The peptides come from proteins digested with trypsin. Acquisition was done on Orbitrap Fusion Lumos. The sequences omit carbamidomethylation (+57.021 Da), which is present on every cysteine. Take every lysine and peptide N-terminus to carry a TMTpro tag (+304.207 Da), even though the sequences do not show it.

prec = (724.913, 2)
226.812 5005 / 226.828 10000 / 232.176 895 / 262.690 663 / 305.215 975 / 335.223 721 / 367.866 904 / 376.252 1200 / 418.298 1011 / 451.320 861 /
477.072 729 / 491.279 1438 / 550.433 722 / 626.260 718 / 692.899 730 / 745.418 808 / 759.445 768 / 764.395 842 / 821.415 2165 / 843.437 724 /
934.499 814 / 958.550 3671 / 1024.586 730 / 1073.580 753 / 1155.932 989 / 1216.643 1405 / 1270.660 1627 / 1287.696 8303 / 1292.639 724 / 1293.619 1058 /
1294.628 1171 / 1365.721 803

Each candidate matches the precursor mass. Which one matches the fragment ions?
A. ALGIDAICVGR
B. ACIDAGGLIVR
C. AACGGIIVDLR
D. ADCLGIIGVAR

D. Matches (b and y ions) = 2 for A, 3 for B, 2 for C and 7 for D.

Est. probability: 0.99
Matched peaks: intact tag (305.22) | b(1) (376.25) | b(2) (491.28) | b(4) (764.40) | b(5) (821.42) | b(6) (934.50) | y(9) (958.55) | y(10) (1073.58)